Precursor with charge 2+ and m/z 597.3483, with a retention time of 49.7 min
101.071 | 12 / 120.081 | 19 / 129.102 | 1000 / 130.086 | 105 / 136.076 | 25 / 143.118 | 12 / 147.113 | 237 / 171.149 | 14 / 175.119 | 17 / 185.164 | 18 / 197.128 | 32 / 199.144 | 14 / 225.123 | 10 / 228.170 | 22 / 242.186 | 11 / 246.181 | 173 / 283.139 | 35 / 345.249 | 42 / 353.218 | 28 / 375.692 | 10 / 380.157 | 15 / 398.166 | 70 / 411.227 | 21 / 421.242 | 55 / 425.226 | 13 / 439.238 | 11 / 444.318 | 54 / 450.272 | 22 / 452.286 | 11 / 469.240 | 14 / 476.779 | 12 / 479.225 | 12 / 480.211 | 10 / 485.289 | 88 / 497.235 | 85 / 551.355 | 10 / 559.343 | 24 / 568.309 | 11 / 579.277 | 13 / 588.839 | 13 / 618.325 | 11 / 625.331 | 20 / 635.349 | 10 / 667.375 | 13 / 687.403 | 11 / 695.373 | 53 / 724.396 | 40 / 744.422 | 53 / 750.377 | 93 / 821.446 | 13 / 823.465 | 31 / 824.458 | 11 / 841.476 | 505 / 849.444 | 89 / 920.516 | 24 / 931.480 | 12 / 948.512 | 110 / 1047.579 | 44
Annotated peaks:
147.113 y1
246.181 y2
345.249 y3
444.318 y4
559.343 y5
687.403 y6
744.422 y7
841.476 y8
421.242 y8²⁺
485.289 y9²⁺
225.123 b2
353.218 b3
450.272 b4
635.349 b6
750.377 b7
375.692 b7²⁺
849.444 b8
425.226 b8²⁺
948.512 b9
1047.579 b10
129.102 y1-H2O
130.086 y1-NH3
228.170 y2-H2O
823.465 y8-H2O
824.458 y8-NH3
476.779 y9-NH3²⁺
618.325 b6-NH3
931.480 b9-NH3
197.128 a2
821.446 a8
920.516 a9
588.839 p-NH3²⁺
171.149 internal-VV-CO
199.144 internal-VV
242.186 internal-IK
283.139 internal-PGQ
398.166 internal-PGQD
497.235 internal-PGQDV
101.071 Imm-Q
Best candidate: (pyro)-QIKPGQDVVVK
Confidence: 99%
Mods: cyclisation to pyroglutamate on the N-terminus; Calculated monoisotopic mass: 1192.6816 Da; Mass error: +0.4 ppm; Intensity explained: 90%; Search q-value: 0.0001; Protein's organism: Marchantia polymorpha

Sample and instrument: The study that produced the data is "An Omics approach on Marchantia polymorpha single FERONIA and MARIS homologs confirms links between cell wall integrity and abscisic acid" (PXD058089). Source species: Marchantia polymorpha. The peptides result from digestion with trypsin. These are HCD spectra acquired on Q Exactive Plus.